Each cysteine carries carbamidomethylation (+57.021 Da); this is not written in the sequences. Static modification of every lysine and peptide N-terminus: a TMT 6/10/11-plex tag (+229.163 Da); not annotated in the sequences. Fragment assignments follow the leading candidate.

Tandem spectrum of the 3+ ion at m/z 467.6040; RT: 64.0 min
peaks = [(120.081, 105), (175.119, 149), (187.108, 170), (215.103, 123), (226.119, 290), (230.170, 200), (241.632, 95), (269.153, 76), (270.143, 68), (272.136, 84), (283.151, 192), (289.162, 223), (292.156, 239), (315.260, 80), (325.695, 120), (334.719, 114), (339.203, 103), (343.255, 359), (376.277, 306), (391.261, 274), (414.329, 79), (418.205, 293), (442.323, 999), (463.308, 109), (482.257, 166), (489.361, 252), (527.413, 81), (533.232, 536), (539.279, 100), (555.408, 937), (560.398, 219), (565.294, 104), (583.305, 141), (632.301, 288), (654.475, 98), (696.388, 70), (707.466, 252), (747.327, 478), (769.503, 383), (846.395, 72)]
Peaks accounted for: y1 +R 175.12 | y2 +N 289.16 | y3 +E 418.21 | y4 +D 533.23 | y5 +V 632.30 | y6 +D 747.33 | y7 +V 846.40 | b1 +I 343.26 | b2 +V 442.32 | b3 +I 555.41 | b4 +V 654.48 | b5 +D 769.50 | y2-NH3 272.14 | a1 315.26 | a2 414.33 | a3 527.41 | VD-CO internal 187.11 | VD internal 215.10 | whole tag 230.17
Peptide call: IVIVDVDENR 99%
Backbone bonds with an ion: 9 of 9; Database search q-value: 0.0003; Species: Arabidopsis thaliana
Apparently also in the isolation window: DHTLFALK/3 at m/z 468.29, with y1 376.28 | b2 482.26 | y2 489.36 | y3 560.40 | b3 583.31 | b4 696.39 | y4 707.47

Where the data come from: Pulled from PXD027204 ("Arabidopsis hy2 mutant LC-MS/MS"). The sample analysed here came from Arabidopsis thaliana. Sample conditions: strain: Col-4; material: seedlings; genotype: wild type; medium: half-strength Murashige and Skoog, 1% sucrose, agar; fraction: 5. The peptides result from digestion with trypsin. MS instrument: Orbitrap Fusion Lumos | fragmentation: HCD.